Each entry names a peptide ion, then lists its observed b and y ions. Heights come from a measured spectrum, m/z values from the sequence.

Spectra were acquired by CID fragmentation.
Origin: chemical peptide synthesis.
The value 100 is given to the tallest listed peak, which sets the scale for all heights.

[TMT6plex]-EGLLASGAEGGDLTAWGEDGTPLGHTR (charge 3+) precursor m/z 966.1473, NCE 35
x=276.167 y=2.0 (y2); x=340.696 y=9.0 (y6²⁺); x=359.213 y=4.0 (b1); x=391.219 y=6.0 (y7²⁺); x=413.226 y=4.0 (y3); x=416.234 y=5.0 (b2); x=419.730 y=9.0 (y8²⁺); x=470.247 y=20.0 (y4); x=477.244 y=6.0 (y9²⁺); x=529.318 y=21.0 (b3);
x=541.765 y=3.0 (y10²⁺); x=570.276 y=8.0 (y11²⁺); x=583.331 y=8.0 (y5); x=642.402 y=44.0 (b4); x=663.315 y=20.0 (y12²⁺); x=680.384 y=100.0 (y6); x=698.834 y=23.0 (y13²⁺); x=713.440 y=50.0 (b5); x=749.358 y=9.0 (y14²⁺); x=781.432 y=10.0 (y7);
x=800.472 y=28.0 (b6); x=805.900 y=23.0 (y15²⁺); x=838.453 y=52.0 (y8); x=857.493 y=11.0 (b7); x=863.413 y=10.0 (y16²⁺); x=891.924 y=3.0 (y17²⁺); x=920.435 y=18.0 (y18²⁺); x=928.530 y=31.0 (b8); x=953.480 y=27.0 (y9); x=984.956 y=1.0 (y19²⁺);
x=1020.474 y=9.0 (y20²⁺); x=1048.985 y=4.0 (y21²⁺); x=1057.573 y=32.0 (b9); x=1082.522 y=18.0 (y10); x=1092.501 y=3.0 (y22²⁺); x=1114.594 y=8.0 (b10); x=1128.020 y=6.0 (y23²⁺); x=1139.544 y=83.0 (y11); x=1171.616 y=6.0 (b11); x=1184.562 y=7.0 (y24²⁺);
x=1269.615 y=5.0 (y26²⁺); x=1286.643 y=38.0 (b12); x=1311.138 y=15.0 (b25²⁺); x=1325.623 y=53.0 (y12); x=1361.661 y=11.0 (b26²⁺); x=1396.660 y=19.0 (y13); x=1399.727 y=24.0 (b13); x=1497.708 y=13.0 (y14); x=1500.774 y=18.0 (b14); x=1571.811 y=39.0 (b15);
x=1610.792 y=2.0 (y15); x=1757.891 y=10.0 (b16); x=1839.862 y=1.0 (y18); x=1943.955 y=3.0 (b18); x=1968.905 y=2.0 (y19)

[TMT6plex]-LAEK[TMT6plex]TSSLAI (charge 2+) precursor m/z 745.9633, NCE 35
x=343.254 y=8.0 (b1); x=414.291 y=5.0 (b2); x=501.323 y=8.0 (b5²⁺); x=543.334 y=11.0 (b3); x=544.839 y=15.0 (b6²⁺); x=574.840 y=9.0 (y9²⁺); x=588.355 y=56.0 (b7²⁺); x=644.897 y=95.0 (b8²⁺); x=680.416 y=100.0 (b9²⁺); x=900.592 y=4.0 (b4);
x=948.593 y=11.0 (y7); x=1001.640 y=1.0 (b5); x=1077.635 y=6.0 (y8); x=1148.672 y=16.0 (y9); x=1175.704 y=2.0 (b7)

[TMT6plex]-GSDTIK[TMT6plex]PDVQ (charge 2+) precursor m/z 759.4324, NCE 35
x=374.224 y=1.0 (b2); x=458.225 y=3.0 (y4); x=489.251 y=20.0 (b3); x=530.824 y=19.0 (b6²⁺); x=572.824 y=3.0 (y8²⁺); x=590.298 y=2.0 (b4); x=636.864 y=100.0 (b8²⁺); x=686.398 y=29.0 (b9²⁺); x=703.382 y=4.0 (b5); x=815.482 y=5.0 (y5);
x=928.567 y=1.0 (y6); x=1029.614 y=14.0 (y7); x=1060.640 y=6.0 (b6)

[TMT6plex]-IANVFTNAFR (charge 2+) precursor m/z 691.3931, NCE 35
x=322.187 y=2.0 (y2); x=343.254 y=28.0 (b1); x=393.224 y=3.0 (y3); x=414.291 y=16.0 (b2); x=507.267 y=5.0 (y4); x=528.334 y=34.0 (b3); x=608.315 y=10.0 (y5); x=627.403 y=50.0 (b4); x=755.383 y=32.0 (y6); x=774.471 y=30.0 (b5);
x=854.452 y=16.0 (y7); x=875.519 y=14.0 (b6); x=968.495 y=36.0 (y8); x=989.562 y=17.0 (b7); x=1039.532 y=100.0 (y9); x=1060.599 y=26.0 (b8); x=1207.667 y=19.0 (b9)

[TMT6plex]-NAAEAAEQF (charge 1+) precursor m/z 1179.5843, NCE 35
x=344.213 y=5.0 (b1); x=415.250 y=10.0 (b2); x=486.287 y=16.0 (b3); x=615.330 y=48.0 (b4); x=686.367 y=50.0 (b5); x=757.404 y=59.0 (b6); x=886.447 y=100.0 (b7); x=1014.505 y=98.0 (b8)

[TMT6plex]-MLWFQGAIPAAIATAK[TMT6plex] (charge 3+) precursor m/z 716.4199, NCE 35
x=376.276 y=100.0 (y1); x=402.263 y=1.6 (y6²⁺); x=437.782 y=3.3 (y7²⁺); x=447.313 y=49.2 (y2); x=474.295 y=9.8 (b2); x=486.308 y=21.3 (y8²⁺); x=542.850 y=6.6 (y9²⁺); x=548.361 y=39.4 (y3); x=578.369 y=4.9 (y10²⁺); x=606.879 y=14.8 (y11²⁺);
x=619.398 y=24.6 (y4); x=660.374 y=62.3 (b3); x=670.909 y=13.1 (y12²⁺); x=732.482 y=9.8 (y5); x=744.443 y=3.3 (y13²⁺); x=803.519 y=4.9 (y6); x=807.443 y=9.8 (b4); x=837.482 y=9.8 (y14²⁺); x=874.556 y=4.9 (y7); x=971.609 y=18.0 (y8);
x=1063.560 y=11.5 (b7); x=1176.644 y=36.1 (b8); x=1273.696 y=4.9 (b9)

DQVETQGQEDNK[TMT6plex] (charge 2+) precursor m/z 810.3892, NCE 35
x=244.093 y=10.0 (b2); x=343.161 y=31.0 (b3); x=376.276 y=19.0 (y1); x=472.204 y=24.0 (b4); x=490.319 y=23.0 (y2); x=573.251 y=23.0 (b5); x=574.791 y=9.0 (y8²⁺); x=605.346 y=32.0 (y3); x=639.312 y=26.0 (y9²⁺); x=688.846 y=66.0 (y10²⁺);
x=701.310 y=29.0 (b6); x=734.388 y=59.0 (y4); x=752.876 y=10.0 (y11²⁺); x=758.332 y=15.0 (b7); x=862.447 y=26.0 (y5); x=886.390 y=20.0 (b8); x=919.468 y=100.0 (y6); x=1015.433 y=21.0 (b9); x=1047.527 y=24.0 (y7); x=1130.460 y=13.0 (b10);
x=1148.574 y=60.0 (y8); x=1244.503 y=19.0 (b11); x=1277.617 y=25.0 (y9); x=1376.686 y=5.0 (y10)

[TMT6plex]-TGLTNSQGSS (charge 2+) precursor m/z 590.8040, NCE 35
x=193.082 y=8.6 (y2); x=250.103 y=14.3 (y3); x=331.218 y=2.9 (b1); x=378.162 y=20.0 (y4); x=465.194 y=17.1 (y5); x=501.323 y=37.1 (b3); x=579.237 y=14.3 (y6); x=602.371 y=20.0 (b4); x=680.285 y=20.0 (y7); x=716.414 y=31.4 (b5);
x=803.446 y=40.0 (b6); x=931.505 y=100.0 (b7); x=988.526 y=54.3 (b8)

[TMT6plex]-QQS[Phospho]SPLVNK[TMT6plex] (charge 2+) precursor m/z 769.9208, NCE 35
x=358.229 y=26.0 (b1); x=376.276 y=52.0 (y1); x=400.266 y=2.0 (y5²⁺); x=443.782 y=2.0 (y6²⁺); x=486.287 y=21.0 (b2); x=490.319 y=42.0 (y2); x=527.281 y=2.0 (y7²⁺); x=589.387 y=19.0 (y3); x=591.310 y=6.0 (y8²⁺); x=653.286 y=6.0 (b3);
x=702.471 y=15.0 (y4); x=740.318 y=10.0 (b4); x=799.524 y=71.0 (y5); x=837.371 y=1.0 (b5); x=886.556 y=100.0 (y6); x=950.455 y=11.0 (b6); x=1049.523 y=18.0 (b7); x=1053.554 y=6.0 (y7); x=1163.566 y=12.0 (b8); x=1181.613 y=2.0 (y8)

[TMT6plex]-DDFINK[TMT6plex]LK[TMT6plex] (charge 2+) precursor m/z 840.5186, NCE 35
x=345.197 y=14.0 (b1); x=376.276 y=18.0 (y1); x=460.224 y=46.0 (b2); x=480.834 y=4.0 (y4²⁺); x=489.360 y=14.0 (y2); x=537.376 y=3.0 (y5²⁺); x=596.342 y=12.0 (b6²⁺); x=607.292 y=17.0 (b3); x=610.910 y=91.0 (y6²⁺); x=652.884 y=13.0 (b7²⁺);
x=668.424 y=100.0 (y7²⁺); x=720.377 y=16.0 (b4); x=846.618 y=8.0 (y3); x=960.661 y=29.0 (y4); x=1073.745 y=12.0 (y5); x=1191.677 y=13.0 (b6); x=1220.813 y=40.0 (y6); x=1304.761 y=15.0 (b7); x=1335.840 y=14.0 (y7)

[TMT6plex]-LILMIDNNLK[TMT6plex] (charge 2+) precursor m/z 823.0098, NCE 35
x=343.254 y=4.0 (b1); x=376.276 y=69.0 (y1); x=416.740 y=2.0 (y5²⁺); x=473.282 y=11.0 (y6²⁺); x=489.360 y=10.0 (y2); x=595.344 y=3.0 (y8²⁺); x=603.403 y=36.0 (y3); x=651.886 y=7.0 (y9²⁺); x=700.463 y=9.0 (b4); x=717.446 y=55.0 (y4);
x=813.547 y=100.0 (b5); x=832.473 y=5.0 (y5); x=928.574 y=47.0 (b6); x=945.557 y=6.0 (y6); x=1042.617 y=14.0 (b7); x=1156.660 y=14.0 (b8); x=1269.744 y=53.0 (b9); x=1302.765 y=6.0 (y9)